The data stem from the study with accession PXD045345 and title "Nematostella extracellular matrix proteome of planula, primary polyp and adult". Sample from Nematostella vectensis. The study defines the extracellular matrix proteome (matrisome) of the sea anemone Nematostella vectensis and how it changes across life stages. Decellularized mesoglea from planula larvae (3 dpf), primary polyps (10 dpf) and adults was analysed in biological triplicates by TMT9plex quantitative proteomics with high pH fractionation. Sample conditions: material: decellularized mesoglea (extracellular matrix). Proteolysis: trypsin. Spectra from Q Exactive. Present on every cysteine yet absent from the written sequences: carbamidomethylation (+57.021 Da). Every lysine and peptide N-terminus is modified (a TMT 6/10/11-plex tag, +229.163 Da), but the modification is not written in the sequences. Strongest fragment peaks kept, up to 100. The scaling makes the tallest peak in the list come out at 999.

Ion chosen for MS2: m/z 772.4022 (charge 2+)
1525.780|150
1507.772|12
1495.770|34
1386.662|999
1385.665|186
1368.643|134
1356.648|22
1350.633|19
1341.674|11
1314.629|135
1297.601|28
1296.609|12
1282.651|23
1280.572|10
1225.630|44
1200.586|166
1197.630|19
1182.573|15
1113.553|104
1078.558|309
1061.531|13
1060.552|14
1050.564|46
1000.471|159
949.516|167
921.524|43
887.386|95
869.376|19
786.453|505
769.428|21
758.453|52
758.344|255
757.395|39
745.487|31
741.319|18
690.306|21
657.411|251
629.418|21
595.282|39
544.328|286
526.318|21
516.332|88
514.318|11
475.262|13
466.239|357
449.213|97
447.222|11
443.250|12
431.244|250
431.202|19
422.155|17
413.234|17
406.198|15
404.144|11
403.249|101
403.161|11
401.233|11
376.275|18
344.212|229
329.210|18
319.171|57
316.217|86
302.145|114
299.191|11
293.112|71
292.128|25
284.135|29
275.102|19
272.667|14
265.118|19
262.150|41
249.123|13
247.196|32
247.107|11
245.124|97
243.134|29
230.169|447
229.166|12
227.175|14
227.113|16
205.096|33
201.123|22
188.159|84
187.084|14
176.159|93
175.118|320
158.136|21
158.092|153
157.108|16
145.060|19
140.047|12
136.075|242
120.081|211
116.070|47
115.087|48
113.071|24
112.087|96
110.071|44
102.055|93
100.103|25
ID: NSLLEYEFGSR 0.99
Modified residues: only the fixed ones; Theoretical neutral mass: 1542.7881 Da; Backbone bonds with an ion: 10 of 10; From protein: Septin-type G domain-containing protein (NEMVEDRAFT_v1g240575, A7RTI7); Organism: Nematostella vectensis; Order not fixed by the main ion series: none
Matched peaks: 786.45 b5+, 230.17 tag ion, 466.24 y4+, 175.12 y1+, 1078.56 b7+, 544.33 b3+, 758.34 y6+, 657.41 b4+, 431.24 b2+, 136.08 Y immonium, 344.21 b1+, 120.08 F immonium, 949.52 b6+, 1200.59 y10+, 1000.47 y8+, 158.09 y1-NH3+, 302.15 y3-NH3+, 1113.55 y9+, 403.25 a2+, 449.21 y4-NH3+, 245.12 y2-NH3+, 112.09 R-NH3 immonium, 887.39 y7+, 102.06 E immonium, 516.33 a3+, 316.22 a1+, 293.11 int. EY, 319.17 y3+, 758.45 a5+, 1050.56 a7+, 1225.63 b8+, 921.52 a6+, 262.15 y2+, 595.28 y5+, 205.10 int. FG, 243.13 int. LE, 292.13 int. FGS, 1282.65 b9+, 201.12 int. SL, 769.43 b5-NH3+, 629.42 a4+, 526.32 b3-H2O+, 265.12 int. EY-CO, 869.38 y7-H2O+, 275.10 int. EY-H2O, 1197.63 a8+, 145.06 int. GS, 741.32 y6-NH3+, 413.23 b2-H2O+, 422.16 int. EYE, 157.11 y1-H2O+, 1182.57 y10-H2O+, 406.20 int. LEY, 1060.55 b7-H2O+, 227.18 int. LL, 1061.53 b7-NH3+, 443.25 int. SLLE, 404.14 int. EYE-H2O